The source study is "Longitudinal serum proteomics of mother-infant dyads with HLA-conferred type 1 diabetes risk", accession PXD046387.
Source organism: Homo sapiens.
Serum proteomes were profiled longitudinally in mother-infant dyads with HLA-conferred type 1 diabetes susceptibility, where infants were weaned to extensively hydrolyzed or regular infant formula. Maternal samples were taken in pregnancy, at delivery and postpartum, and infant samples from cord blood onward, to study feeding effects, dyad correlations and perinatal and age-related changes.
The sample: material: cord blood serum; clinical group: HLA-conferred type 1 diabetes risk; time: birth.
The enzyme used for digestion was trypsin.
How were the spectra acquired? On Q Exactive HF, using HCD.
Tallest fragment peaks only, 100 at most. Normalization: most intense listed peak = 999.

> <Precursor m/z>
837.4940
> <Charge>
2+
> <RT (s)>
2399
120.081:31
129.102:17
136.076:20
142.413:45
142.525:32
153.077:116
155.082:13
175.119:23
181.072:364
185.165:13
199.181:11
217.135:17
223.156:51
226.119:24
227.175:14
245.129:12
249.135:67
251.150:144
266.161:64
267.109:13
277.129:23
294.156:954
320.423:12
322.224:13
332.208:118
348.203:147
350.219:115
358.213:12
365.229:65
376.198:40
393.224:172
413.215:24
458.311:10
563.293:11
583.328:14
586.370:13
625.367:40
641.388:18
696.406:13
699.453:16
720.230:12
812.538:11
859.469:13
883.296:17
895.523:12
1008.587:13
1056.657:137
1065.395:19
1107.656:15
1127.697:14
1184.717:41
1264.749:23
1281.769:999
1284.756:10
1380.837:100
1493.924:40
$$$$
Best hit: (carb)-HLVPGAPFLLQALVR, 90%
Modified residues: carbamylation on the N-terminus | Chemical formula: C79H128N22O18 | Theoretical neutral mass: 1672.9777 Da | Mass error: -2.5 ppm | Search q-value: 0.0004 | Order taken from the database: P7-F8, A12-V14
Ions assigned: {"120.081": "immonium F", "153.077": "a1", "155.082": "internal-PG", "175.119": "y1", "181.072": "b1", "199.181": "internal-LL-CO", "217.135": "internal-PF-CO", "226.119": "internal-PGA", "227.175": "internal-LL", "245.129": "internal-PF", "266.161": "a2", "294.156": "b2", "358.213": "internal-PFL", "365.229": "a3", "393.224": "b3", "458.311": "y4", "583.328": "internal-PGAPFL", "586.370": "y5", "641.388": "y12 2+", "699.453": "y6", "812.538": "y7", "1056.657": "y9", "1127.697": "y10", "1184.717": "y11", "1264.749": "y12-NH3", "1281.769": "y12", "1380.837": "y13", "1493.924": "y14"}